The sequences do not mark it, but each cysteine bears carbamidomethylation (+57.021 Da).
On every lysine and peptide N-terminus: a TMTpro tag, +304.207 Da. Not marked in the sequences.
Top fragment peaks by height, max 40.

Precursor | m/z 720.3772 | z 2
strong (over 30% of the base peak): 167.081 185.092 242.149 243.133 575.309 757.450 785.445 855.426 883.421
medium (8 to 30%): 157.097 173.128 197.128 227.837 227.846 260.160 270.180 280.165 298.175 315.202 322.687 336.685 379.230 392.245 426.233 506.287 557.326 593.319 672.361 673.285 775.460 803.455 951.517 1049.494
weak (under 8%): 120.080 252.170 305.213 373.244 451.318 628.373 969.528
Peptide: SNS[+79.9663]PLPSIQL
Estimated probability: 99%
PTMs: phosphorylation on S3 | Explained intensity: 75% | Cleavages seen: 6 of 9 | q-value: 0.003 | From protein: Protocadherin-1 (PCDH1, Q08174) | Termini: one end was not made by the enzyme | Residues the ladder does not order: P4-L5, P6-S7, Q9-L10
Ions assigned: 260.160: y2; 373.244: y3; 557.326: y5; 392.245: b1; 506.287: b2; 673.285: b3; 883.421: b5; 242.149: y2-H2O; 243.133: y2-NH3; 575.309: b3-H3PO4; 672.361: b4-H3PO4; 785.445: b5-H3PO4; 969.528: b7-H3PO4; 1049.494: b7-H2O; 855.426: a5; 157.097: PS-CO internal; 167.081: PS-H2O internal; 185.092: PS internal; 280.165: LPS-H2O internal; 298.175: LPS internal; 426.233: PSIQ internal; 305.213: cleaved tag

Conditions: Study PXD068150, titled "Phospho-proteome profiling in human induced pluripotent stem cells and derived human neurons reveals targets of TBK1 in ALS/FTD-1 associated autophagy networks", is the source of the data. The specimen is from Homo sapiens. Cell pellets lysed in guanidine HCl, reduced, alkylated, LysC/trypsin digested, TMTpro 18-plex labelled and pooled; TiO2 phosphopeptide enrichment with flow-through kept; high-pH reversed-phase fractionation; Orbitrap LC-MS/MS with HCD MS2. The digestion used trypsin. Fragmentation = HCD.